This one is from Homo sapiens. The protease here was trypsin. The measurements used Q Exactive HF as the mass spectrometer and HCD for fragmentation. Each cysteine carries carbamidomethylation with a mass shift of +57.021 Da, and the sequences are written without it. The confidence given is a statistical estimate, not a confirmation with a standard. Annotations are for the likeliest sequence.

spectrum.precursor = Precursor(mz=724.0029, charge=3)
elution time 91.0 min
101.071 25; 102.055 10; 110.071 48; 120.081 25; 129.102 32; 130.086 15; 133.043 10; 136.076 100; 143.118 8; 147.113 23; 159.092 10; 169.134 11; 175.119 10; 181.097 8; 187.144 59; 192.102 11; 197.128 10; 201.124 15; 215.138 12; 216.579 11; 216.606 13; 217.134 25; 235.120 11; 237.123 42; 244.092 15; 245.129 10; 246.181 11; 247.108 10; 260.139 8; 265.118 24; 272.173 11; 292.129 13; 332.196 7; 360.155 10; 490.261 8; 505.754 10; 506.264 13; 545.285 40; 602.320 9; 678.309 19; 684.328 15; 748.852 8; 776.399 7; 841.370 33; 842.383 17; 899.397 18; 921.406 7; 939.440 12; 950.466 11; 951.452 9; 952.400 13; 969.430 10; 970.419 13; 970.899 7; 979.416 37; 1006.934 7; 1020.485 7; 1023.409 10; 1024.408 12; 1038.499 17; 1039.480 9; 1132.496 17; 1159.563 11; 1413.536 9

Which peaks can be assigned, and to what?
136.076: imm. Y, 110.071: imm. H, 237.123: a(2)+, 841.370: y(7)+, 129.102: y(1)-H2O+, 101.071: imm. Q, 265.118: b(2)+, 147.113: y(1)+, 678.309: y(6)+, 1038.499: b(9)+, 1132.496: y(9)+, 130.086: y(1)-NH3+, 506.264: y(4)+, 952.400: y(8)-NH3+, 246.181: y(2)+, 969.430: y(8)+, 102.055: imm. E, 360.155: int(MEV), 247.108: b(2)-H2O+, 1020.485: b(9)-H2O+

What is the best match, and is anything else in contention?
YTQPHPNTVYQYGDMEVK
Probability correct: 99%

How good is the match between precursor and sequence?
Expected m/z 724.0018; deviation +1.5 ppm.

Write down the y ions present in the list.
y1, y2, y4, y6, y7, y8 and y9.

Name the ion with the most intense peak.
The ion imm. Y gives the peak at m/z 136.076; it corresponds to the immonium ion of tyrosine.